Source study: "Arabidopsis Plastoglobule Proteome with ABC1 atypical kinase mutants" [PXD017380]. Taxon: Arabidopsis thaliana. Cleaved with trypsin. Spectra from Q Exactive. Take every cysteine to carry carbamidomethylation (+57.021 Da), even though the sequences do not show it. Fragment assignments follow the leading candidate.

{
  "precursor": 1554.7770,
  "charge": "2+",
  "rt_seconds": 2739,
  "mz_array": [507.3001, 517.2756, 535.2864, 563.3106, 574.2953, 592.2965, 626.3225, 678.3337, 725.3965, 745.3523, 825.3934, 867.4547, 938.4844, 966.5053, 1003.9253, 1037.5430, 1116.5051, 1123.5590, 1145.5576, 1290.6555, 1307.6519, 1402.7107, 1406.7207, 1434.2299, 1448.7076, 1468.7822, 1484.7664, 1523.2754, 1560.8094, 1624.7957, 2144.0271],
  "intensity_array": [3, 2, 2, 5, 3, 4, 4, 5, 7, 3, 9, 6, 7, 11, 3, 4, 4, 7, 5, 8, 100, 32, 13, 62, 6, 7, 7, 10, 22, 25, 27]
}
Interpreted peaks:
- b6-H2O+, 517.28
- b6+, 535.29
- y5+, 563.31
- b7-H2O+, 574.30
- y6+, 678.33
- y7+, 825.39
- y8+, 938.48
- b10+, 966.51
- b11+, 1037.54
- y10+, 1123.56
- y12+, 1307.65
- y13+, 1406.72
- y27++, 1434.23
- b15+, 1484.77
- y15+, 1624.80
ID: GPSPPVGFQVAANYVAM(+15.99)VPSGQIFDSSLEK
Posterior probability: 90%
Could also be: none
Mods: oxidation on M17
Chemical formula: C140H214N34O44S
Theoretical neutral mass: 3107.5274 Da
Matched intensity: 63%
Stretches of unproven order: G1-S3, P4-V6, G7-V10, A12-V15, A16-M17, P19-S20, G21-Q22, S26-K30